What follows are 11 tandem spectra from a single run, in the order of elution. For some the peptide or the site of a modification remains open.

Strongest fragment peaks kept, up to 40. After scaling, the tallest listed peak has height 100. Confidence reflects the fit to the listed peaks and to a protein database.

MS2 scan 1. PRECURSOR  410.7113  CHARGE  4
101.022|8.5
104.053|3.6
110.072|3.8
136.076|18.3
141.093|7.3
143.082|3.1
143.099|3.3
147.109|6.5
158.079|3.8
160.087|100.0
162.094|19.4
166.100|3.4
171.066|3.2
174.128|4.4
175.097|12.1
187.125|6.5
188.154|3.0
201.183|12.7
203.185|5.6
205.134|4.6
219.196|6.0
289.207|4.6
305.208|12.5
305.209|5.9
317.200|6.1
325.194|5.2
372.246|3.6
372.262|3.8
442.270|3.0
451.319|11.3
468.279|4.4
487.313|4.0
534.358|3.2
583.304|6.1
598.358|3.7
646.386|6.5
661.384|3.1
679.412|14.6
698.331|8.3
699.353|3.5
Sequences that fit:
  (itraq8)-YDDMAAAM(ox)K(itraq8): likely
  (itraq8)-YDDMASAMK(itraq8): unlikely
  (itraq8)-YDDM(ox)AAAMK(itraq8): unlikely
Fragment assignments (best match): 451.319: y1; 598.358: y2; 468.279: b1; 583.304: b2; 698.331: b3; 534.358: y2-CH4SO; 104.053: immonium M; 136.076: immonium Y

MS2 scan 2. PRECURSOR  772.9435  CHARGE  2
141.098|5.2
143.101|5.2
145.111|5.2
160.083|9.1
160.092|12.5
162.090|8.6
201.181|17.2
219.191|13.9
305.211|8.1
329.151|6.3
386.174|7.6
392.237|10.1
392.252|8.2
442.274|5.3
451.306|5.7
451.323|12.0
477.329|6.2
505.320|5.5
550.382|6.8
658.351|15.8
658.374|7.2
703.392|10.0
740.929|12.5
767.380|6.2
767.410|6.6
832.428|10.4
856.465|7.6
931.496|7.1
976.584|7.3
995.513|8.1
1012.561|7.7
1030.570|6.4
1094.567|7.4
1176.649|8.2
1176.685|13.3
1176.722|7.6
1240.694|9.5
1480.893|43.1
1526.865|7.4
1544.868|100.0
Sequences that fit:
  (itraq8)-SLM(ox)DEVVK(itraq8): probable
Fragment assignments: 451.323: y1; 550.382: y2; 392.252: b1; 505.320: b2; 767.380: b4; 995.513: b6; 1094.567: b7; 703.392: b4-CH4SO; 832.428: b5-CH4SO; 931.496: b6-CH4SO; 1030.570: b7-CH4SO; 477.329: a2; 1544.868: precursor; 305.211: whole tag

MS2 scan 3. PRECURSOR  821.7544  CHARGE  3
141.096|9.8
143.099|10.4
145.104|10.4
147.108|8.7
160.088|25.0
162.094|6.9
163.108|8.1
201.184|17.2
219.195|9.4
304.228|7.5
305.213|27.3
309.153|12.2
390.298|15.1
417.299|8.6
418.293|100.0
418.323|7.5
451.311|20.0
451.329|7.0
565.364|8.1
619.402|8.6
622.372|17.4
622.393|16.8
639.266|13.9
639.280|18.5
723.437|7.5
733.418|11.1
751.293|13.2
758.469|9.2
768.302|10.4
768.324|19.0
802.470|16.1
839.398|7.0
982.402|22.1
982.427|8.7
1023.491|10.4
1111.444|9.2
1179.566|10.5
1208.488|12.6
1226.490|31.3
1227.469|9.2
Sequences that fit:
  (itraq8)-LPPNTNDEVDEDPTGNK(itraq8): probable
Fragment assignments: 451.311: y1; 565.364: y2; 622.372: y3; 723.437: y4; 1179.566: y8; 1023.491: y16++; 418.293: b1; 802.470: y5-H2O; 390.298: a1; 309.153: int. PPN; 639.266: int. PPNTND

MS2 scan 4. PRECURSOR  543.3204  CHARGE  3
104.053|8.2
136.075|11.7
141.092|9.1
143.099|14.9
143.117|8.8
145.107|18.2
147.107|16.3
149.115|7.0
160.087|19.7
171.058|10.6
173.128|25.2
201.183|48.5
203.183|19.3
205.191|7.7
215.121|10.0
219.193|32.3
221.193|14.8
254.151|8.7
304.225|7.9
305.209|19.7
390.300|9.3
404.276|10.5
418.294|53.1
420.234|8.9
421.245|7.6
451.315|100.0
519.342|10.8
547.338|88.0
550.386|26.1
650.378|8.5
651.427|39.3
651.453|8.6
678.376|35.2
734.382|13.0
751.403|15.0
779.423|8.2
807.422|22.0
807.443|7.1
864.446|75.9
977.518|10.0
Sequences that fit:
  (itraq8)-LEMEGITVK(itraq8): confident
Fragment assignments: 451.315: y1; 550.386: y2; 651.427: y3; 418.294: b1; 547.338: b2; 678.376: b3; 807.422: b4; 864.446: b5; 977.518: b6; 390.300: a1; 519.342: a2; 650.378: a3; 779.423: a4; 104.053: immonium M; 305.209: whole tag

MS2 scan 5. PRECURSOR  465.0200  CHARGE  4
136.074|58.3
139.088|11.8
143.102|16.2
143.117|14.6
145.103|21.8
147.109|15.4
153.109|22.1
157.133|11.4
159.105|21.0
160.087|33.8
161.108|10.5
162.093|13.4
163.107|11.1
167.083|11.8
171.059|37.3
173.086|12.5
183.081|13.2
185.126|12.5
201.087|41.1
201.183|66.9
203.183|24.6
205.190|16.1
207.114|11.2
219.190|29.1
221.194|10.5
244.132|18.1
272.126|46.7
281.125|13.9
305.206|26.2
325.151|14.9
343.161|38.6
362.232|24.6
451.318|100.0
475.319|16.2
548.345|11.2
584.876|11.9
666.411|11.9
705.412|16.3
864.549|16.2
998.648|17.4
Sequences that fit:
  (itraq8)-GLTEFPSELQK(itraq8): likely
Fragment assignments: 451.318: y1; 362.232: b1; 475.319: b2; 705.412: b4

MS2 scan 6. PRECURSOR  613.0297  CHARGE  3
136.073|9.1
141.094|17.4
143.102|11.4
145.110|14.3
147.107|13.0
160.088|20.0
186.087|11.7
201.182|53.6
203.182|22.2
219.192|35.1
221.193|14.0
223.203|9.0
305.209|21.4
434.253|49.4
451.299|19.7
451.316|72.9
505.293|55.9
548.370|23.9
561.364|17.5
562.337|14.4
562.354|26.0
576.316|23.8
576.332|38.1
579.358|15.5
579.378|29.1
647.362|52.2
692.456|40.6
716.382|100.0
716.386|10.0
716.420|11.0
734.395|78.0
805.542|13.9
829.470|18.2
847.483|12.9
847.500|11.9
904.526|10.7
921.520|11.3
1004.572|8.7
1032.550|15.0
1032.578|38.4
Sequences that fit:
  (itraq8)-EAAASLGQILQK(itraq8): probable
Fragment assignments: 451.316: y1; 579.378: y2; 692.456: y3; 805.542: y4; 434.253: b1; 505.293: b2; 576.332: b3; 647.362: b4; 734.395: b5; 847.483: b6; 1032.550: b8; 561.364: y2-H2O; 562.354: y2-NH3; 716.386: b5-H2O; 829.470: b6-H2O; 186.087: int. GQ; 305.209: whole tag

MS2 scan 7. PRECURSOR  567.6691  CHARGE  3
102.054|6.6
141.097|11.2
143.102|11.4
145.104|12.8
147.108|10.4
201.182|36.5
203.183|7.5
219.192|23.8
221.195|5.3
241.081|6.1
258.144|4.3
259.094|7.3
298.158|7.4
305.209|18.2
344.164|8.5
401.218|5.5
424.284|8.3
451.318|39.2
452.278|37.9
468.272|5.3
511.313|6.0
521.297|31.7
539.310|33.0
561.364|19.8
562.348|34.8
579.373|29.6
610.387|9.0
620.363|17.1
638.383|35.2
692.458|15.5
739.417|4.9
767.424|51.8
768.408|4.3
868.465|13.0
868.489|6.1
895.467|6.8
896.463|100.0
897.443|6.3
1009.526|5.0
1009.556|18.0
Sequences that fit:
  (itraq8)-FSVEEIIQK(itraq8): confident
Fragment assignments: 451.318: y1; 579.373: y2; 692.458: y3; 452.278: b1; 539.310: b2; 638.383: b3; 767.424: b4; 896.463: b5; 1009.556: b6; 561.364: y2-H2O; 562.348: y2-NH3; 521.297: b2-H2O; 620.363: b3-H2O; 424.284: a1; 511.313: a2; 610.387: a3; 868.465: a5; 241.081: int. EE-H2O; 259.094: int. EE; 102.054: immonium E; 305.209: whole tag

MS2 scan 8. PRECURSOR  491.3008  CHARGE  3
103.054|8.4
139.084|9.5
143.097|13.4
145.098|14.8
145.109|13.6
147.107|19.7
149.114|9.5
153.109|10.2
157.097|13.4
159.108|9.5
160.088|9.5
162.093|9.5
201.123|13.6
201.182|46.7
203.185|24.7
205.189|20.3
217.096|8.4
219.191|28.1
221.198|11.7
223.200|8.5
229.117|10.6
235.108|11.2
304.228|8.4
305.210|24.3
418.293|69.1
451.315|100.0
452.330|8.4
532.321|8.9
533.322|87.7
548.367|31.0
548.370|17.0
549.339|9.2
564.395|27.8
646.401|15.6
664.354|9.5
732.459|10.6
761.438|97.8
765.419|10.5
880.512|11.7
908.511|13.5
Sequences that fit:
  (itraq8)-LDLDFLK(itraq8): confident
Fragment assignments: 451.315: y1; 564.395: y2; 418.293: b1; 533.322: b2; 646.401: b3; 761.438: b4; 908.511: b5; 201.123: int. DL-CO; 229.117: int. DL; 305.210: whole tag

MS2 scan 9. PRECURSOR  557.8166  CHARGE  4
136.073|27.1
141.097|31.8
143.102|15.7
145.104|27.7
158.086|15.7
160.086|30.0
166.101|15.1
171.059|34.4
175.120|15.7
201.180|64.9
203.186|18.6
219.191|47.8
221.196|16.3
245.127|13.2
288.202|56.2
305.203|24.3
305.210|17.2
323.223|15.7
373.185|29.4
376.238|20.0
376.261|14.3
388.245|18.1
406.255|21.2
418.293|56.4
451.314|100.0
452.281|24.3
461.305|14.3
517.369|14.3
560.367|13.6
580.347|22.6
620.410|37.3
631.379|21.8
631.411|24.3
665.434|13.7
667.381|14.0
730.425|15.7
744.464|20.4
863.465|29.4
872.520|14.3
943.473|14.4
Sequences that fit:
  (itraq8)-IVNTPFQVLMNSEK(itraq8): probable
Fragment assignments: 451.314: y1; 580.347: y2; 667.381: y3; 418.293: b1; 517.369: b2; 631.411: b3; 373.185: int. PFQ; 305.210: whole tag

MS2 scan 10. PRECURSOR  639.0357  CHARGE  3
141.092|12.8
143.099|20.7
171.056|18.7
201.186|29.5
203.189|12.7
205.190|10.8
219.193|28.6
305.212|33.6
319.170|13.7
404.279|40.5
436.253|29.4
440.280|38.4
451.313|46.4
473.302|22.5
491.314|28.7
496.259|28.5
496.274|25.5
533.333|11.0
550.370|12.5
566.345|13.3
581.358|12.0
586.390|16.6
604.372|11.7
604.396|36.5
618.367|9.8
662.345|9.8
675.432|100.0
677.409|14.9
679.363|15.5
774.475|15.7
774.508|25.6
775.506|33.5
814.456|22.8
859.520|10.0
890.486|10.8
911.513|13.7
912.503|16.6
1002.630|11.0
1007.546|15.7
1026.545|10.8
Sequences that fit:
  (itraq8)-EVM(ox)QMLVELAK(itraq8): possible
Fragment assignments: 451.313: y1; 618.367: y8++; 533.333: b2; 662.345: b3-H2O; 305.212: whole tag

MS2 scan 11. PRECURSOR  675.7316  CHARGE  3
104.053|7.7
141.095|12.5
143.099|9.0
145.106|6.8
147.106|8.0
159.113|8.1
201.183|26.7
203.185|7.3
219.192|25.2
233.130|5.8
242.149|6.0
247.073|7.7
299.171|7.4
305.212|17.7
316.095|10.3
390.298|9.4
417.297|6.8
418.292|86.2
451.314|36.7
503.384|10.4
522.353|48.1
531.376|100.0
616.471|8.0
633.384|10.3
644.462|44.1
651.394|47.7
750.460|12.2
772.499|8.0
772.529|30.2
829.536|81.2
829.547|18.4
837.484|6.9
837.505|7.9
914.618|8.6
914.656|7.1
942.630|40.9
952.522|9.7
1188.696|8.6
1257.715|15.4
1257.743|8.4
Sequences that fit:
  (itraq8)-LLLQGLMDSVEAK(itraq8): confident
Fragment assignments: 451.314: y1; 522.353: y2; 651.394: y3; 750.460: y4; 837.505: y5; 952.522: y6; 418.292: b1; 531.376: b2; 644.462: b3; 772.529: b4; 829.547: b5; 942.630: b6; 1188.696: b8; 633.384: y3-H2O; 1257.715: b9-H2O; 390.298: a1; 503.384: a2; 616.471: a3; 242.149: int. LQ; 247.073: int. MD; 299.171: int. LQG; 104.053: immonium M; 305.212: whole tag

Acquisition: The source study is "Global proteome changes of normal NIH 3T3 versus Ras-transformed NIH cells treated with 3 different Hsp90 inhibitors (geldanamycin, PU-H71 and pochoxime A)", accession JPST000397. The biological material was derived from Mus musculus. Conditions of this sample: material: cultured fibroblast cells; time: 24 h treatment; medium: DMEM with 10% fetal bovine serum; mixed in run: normal NIH-3T3 and Ras-transformed NIH-3T3 cells treated with vehicle (DMSO), geldanamycin, PU-H71 or pochoxime A. Digested with trypsin. Run on TripleTOF 5600.